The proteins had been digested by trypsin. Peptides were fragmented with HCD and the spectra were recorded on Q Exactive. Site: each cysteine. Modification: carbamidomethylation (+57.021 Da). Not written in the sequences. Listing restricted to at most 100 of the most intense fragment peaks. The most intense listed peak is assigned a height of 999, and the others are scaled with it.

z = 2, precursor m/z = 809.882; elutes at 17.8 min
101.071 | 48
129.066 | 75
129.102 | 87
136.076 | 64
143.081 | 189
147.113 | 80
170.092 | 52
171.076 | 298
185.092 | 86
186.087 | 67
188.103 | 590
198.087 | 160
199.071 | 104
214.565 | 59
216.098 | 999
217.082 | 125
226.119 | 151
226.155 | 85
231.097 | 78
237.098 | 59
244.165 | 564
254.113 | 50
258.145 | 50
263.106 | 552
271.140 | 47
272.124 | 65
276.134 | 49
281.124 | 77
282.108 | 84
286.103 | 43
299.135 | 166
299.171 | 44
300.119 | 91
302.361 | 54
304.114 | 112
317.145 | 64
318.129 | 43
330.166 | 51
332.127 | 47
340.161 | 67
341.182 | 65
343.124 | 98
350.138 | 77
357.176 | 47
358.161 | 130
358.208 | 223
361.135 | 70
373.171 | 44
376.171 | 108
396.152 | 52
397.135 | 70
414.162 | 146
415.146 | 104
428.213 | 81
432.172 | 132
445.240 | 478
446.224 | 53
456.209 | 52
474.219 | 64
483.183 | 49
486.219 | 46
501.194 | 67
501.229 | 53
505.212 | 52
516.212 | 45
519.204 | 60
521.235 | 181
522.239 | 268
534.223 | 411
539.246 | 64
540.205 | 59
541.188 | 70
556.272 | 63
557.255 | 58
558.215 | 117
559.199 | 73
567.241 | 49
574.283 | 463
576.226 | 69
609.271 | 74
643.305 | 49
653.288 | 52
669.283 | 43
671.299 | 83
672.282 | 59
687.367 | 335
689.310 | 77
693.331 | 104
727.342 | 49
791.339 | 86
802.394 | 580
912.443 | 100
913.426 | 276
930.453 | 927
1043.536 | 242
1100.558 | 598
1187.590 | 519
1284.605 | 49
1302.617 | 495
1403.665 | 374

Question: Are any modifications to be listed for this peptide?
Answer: Yes, record deamidation on N4.

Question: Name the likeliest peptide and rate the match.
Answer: {"NTTN[Deamidated]SGIQDIESNPK": "99%"}

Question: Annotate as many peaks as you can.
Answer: 147.113 (y1), 244.165 (y2), 358.208 (y3), 445.240 (y4), 574.283 (y5), 687.367 (y6), 802.394 (y7), 930.453 (y8), 1043.536 (y9), 1100.558 (y10), 1187.590 (y11), 1302.617 (y12), 1403.665 (y13), 216.098 (b2), 317.145 (b3), 432.172 (b4), 519.204 (b5), 576.226 (b6), 689.310 (b7), 129.102 (y1-H2O), 226.155 (y2-H2O), 341.182 (y3-NH3), 428.213 (y4-NH3), 556.272 (y5-H2O), 557.255 (y5-NH3), 912.443 (y8-H2O), 913.426 (y8-NH3), 1284.605 (y12-H2O), 643.305 (y12-NH3++), 693.331 (y13-H2O++), 198.087 (b2-H2O), 199.071 (b2-NH3), 299.135 (b3-H2O), 300.119 (b3-NH3), 414.162 (b4-H2O), 415.146 (b4-NH3), 501.194 (b5-H2O), 558.215 (b6-H2O), 559.199 (b6-NH3), 671.299 (b7-H2O), 672.282 (b7-NH3), 188.103 (a2), 217.082 (int(TN[Deamidated])), 258.145 (int(SGI)), 286.103 (int(TN[Deamidated]S-H2O)), 299.171 (int(GIQ)), 304.114 (int(TN[Deamidated]S)), 318.129 (int(TTN[Deamidated])), 330.166 (int(IES)), 357.176 (int(IQD)), 358.161 (int(DIE)), 361.135 (int(TN[Deamidated]SG)), 373.171 (int(N[Deamidated]SGI)), 486.219 (int(QDIE)), 101.071 (imm Q)